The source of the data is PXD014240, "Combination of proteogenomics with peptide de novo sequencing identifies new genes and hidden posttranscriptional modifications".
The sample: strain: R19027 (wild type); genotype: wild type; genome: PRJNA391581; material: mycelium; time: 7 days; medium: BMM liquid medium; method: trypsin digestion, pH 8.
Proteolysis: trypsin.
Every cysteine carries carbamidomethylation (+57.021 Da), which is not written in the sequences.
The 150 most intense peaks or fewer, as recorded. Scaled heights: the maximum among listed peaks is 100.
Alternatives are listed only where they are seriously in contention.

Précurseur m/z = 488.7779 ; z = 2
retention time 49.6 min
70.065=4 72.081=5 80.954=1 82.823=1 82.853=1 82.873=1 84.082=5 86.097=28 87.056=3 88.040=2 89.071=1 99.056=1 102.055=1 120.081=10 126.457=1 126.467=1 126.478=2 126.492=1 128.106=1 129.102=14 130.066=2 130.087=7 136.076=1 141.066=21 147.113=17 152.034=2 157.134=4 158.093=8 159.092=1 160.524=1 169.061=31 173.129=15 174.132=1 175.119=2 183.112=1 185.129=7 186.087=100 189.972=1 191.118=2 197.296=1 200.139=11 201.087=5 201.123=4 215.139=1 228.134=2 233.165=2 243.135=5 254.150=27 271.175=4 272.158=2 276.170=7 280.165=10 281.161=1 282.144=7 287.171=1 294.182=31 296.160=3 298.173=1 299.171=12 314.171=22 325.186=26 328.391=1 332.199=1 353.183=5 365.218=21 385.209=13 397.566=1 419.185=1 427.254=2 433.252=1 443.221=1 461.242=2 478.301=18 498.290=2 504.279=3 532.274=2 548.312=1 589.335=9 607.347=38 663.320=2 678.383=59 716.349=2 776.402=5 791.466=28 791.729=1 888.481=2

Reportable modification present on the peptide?
No, none to report.

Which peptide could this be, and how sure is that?
ANLAELAFK
Conf.: high, 99%

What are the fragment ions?
84.082 [imm(K-NH3)], 86.097 [imm(L/I)], 87.056 [imm(N)], 102.055 [imm(E)], 120.081 [imm(F)], 129.102 [y1-H2O], 130.087 [y1-NH3], 147.113 [y1], 157.134 [internal-LA-CO], 158.093 [a2], 169.061 [b2-NH3], 185.129 [internal-LA], 186.087 [b2], 200.139 [internal-NL-CO], 201.087 [internal-AE], 215.139 [internal-EL-CO], 228.134 [internal-NL], 243.135 [internal-EL], 271.175 [a3], 276.170 [y2-H2O], 281.161 [b3-H2O], 282.144 [b3-NH3], 294.182 [y2], 296.160 [internal-LAE-H2O], 299.171 [b3], 314.171 [internal-LAE], 332.199 [internal-LAF], 353.183 [b4-NH3], 365.218 [y3], 385.209 [internal-AELA], 427.254 [internal-LAEL], 461.242 [internal-ELAF], 478.301 [y4], 589.335 [y5-H2O], 607.347 [y5], 678.383 [y6], 791.466 [y7], 888.481 [y8-NH3]